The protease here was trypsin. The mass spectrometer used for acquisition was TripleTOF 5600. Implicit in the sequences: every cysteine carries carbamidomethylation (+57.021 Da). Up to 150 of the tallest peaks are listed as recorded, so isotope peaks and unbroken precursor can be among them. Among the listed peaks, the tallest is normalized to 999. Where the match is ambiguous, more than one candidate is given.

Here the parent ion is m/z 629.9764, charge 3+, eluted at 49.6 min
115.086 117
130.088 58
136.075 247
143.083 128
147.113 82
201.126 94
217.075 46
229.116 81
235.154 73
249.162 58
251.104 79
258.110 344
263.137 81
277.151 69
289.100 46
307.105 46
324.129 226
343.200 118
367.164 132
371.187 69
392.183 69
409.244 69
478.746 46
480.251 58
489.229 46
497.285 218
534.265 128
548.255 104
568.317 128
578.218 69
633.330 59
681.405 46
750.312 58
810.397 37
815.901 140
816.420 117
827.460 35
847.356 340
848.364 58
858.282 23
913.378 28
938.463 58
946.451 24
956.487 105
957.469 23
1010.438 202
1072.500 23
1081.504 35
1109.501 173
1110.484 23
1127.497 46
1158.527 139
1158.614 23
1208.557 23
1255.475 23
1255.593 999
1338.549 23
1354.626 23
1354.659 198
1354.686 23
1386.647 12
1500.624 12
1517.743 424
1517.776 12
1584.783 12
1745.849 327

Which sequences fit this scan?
{"AADLYVPSDERFDYVK": "99%"}

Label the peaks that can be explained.
115.086 = a2, 130.088 = y1-NH3, 136.075 = Imm-Y, 143.083 = b2, 147.113 = y1, 258.110 = b3, 343.200 = a4, 371.187 = b4, 392.183 = int. DLY, 409.244 = y3, 478.746 = y7(2+), 534.265 = b5, 633.330 = b6, 815.901 = y13(2+), 827.460 = y6, 938.463 = y7-H2O, 956.487 = y7, 1158.527 = y9, 1255.593 = y10, 1354.659 = y11, 1517.743 = y12, 1745.849 = y14